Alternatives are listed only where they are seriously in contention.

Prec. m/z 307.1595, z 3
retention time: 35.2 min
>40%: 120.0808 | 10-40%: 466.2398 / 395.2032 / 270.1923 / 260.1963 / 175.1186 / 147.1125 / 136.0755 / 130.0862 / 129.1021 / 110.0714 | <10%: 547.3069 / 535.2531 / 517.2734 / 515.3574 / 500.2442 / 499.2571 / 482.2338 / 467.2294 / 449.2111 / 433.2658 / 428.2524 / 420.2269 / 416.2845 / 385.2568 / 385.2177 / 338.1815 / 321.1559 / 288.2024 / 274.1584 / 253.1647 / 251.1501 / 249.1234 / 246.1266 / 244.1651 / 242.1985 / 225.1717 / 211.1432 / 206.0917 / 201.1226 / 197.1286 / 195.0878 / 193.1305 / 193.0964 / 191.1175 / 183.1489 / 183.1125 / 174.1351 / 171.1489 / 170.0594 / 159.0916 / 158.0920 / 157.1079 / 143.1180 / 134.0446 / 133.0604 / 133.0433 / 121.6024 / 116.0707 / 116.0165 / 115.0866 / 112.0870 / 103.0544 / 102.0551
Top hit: RLDDC(cam)LK (secure)
Mods: carbamidomethylation on C5 | Elemental formula: C37H66N12O13S | Calculated monoisotopic mass: 918.4593 Da | Intensity explained: 29% | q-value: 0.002 | Residues the ladder does not order: R1-L2
Identified fragments: 112.0870 is R-NH3 immonium, 129.1021 is y1-H2O, 130.0862 is y1-NH3, 133.0433 is C(cam) immonium, 147.1125 is y1, 242.1985 is a2, 253.1647 is b2-NH3, 260.1963 is y2, 270.1923 is b2, 385.2177 is b3, 420.2269 is y3, 482.2338 is b4-H2O, 500.2442 is b4, 535.2531 is y4

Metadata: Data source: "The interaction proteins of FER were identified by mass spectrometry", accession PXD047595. Organism of origin: Arabidopsis thaliana. Sample conditions: genotype: FER-GFP transgenic; treatment: FER-GFP pull-down. Peptides were produced with trypsin as the protease. The measurements used Q Exactive Plus as the mass spectrometer and HCD for fragmentation.